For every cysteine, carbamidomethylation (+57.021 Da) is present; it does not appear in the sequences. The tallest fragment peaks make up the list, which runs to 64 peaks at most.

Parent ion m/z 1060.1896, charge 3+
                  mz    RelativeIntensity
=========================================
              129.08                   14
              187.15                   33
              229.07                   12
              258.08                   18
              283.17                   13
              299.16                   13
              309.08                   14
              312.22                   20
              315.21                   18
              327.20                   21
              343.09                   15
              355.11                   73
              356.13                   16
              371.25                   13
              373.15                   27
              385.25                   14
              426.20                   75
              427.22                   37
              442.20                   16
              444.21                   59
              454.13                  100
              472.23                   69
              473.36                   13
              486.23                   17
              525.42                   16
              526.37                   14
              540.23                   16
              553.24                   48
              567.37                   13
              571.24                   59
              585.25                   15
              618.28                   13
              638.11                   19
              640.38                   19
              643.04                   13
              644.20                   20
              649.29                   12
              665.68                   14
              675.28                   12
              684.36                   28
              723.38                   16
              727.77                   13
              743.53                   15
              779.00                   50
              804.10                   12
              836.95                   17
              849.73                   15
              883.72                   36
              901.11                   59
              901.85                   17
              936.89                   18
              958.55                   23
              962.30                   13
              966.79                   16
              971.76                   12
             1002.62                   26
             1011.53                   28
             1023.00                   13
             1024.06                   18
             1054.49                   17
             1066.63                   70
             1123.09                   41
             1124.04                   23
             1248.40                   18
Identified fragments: 129.08 y1-18, 187.15 b2, 258.08 b3, 355.11 b4-18, 356.13 b4-18 iso1, 373.15 b4, 444.21 a5, 454.13 b5-18, 472.23 b5, 473.36 b5 iso1, 553.24 b6-18, 571.24 b6, 684.36 b7, 779.00 y14^2, 901.11 y16^2, 958.55 y17^2, 1023.00 y18^2, 1054.49 parent-18^3, 1066.63 y19^2, 1123.09 y20^2, 1248.40 y22^2
Sequences that fit:
1. EGADVVISYLSEDEDAAETQRLVEQAGRK: 99%
Elemental formula: C133H216N38O52
Precursor error: +1.4 ppm
Intensity explained: 52%
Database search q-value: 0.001
Observed mass: 3177.547 Da

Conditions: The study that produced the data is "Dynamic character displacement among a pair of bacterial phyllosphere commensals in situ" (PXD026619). The study covers Rhizobium sp. Leaf68 and Sphingomonas sp. Leaf257. Two leaf commensal bacteria, Sphingomonas Leaf257 and Rhizobium Leaf68, were recovered from Arabidopsis phyllosphere after mono- or co-colonization and their proteomes compared. Growth on agar served as a reference to in planta conditions. The aim was to test whether co-occurrence shifts proteome allocation. Proteolytic enzyme: trypsin. For these measurements the instrument was Orbitrap Fusion and fragmentation was done by HCD. Fragment m/z values are accurate only to about 0.5.